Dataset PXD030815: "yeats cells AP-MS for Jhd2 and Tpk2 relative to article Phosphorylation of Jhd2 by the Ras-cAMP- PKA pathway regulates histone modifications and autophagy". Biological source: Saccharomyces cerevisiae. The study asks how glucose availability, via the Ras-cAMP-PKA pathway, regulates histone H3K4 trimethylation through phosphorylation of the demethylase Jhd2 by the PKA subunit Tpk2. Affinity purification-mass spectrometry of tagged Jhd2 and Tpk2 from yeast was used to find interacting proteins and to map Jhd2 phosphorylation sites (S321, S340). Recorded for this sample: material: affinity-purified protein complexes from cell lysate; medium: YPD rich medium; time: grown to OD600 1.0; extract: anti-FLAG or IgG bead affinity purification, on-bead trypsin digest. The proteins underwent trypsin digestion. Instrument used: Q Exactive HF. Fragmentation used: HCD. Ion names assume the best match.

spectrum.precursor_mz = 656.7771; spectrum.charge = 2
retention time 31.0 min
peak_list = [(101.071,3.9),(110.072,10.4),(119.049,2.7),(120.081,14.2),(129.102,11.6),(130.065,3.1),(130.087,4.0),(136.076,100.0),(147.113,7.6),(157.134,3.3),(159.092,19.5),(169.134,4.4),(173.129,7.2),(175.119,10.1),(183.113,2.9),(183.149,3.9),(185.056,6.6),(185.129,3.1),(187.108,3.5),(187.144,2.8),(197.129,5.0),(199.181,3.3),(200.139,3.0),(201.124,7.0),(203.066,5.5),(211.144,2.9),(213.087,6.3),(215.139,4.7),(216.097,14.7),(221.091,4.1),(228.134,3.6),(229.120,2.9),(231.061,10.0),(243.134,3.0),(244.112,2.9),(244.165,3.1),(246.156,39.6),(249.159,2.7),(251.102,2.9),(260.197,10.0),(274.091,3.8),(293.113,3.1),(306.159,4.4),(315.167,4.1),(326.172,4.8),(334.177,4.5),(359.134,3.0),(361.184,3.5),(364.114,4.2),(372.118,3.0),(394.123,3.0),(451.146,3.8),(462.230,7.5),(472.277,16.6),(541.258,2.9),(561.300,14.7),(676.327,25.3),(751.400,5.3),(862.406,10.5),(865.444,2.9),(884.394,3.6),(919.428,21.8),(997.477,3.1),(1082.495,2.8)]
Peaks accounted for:
  175.119 y1+ +R
  246.156 y2+ +A
  361.184 y3+ +D
  462.230 y4+ +T
  561.300 y5+ +V
  676.327 y6+ +D
  862.406 y7+ +W
  919.428 y8+ +G
  1082.495 y9+ +Y
  231.061 b2+ +DD
  394.123 b3+ +Y
  451.146 b4+ +G
  203.066 a2+
  173.129 internal-VT-CO
  183.113 internal-VT-H2O
  201.124 internal-VT
  221.091 internal-YG
  359.134 internal-GWD
  136.076 immonium Y
  159.092 immonium W
Candidates, best first:
* DDYGWDVTDAR	0.99
PTMs: none
Elemental formula: C56H77N15O22
Precursor mass error: +2.2 ppm
Explained intensity: 58%
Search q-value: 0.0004
From protein: Elongation factor 2 (EFT1, P32324)
Protein positions: 621-631
Protein's organism: Saccharomyces cerevisiae
Precursor neutral mass: 1311.540 Da
Order taken from the database: none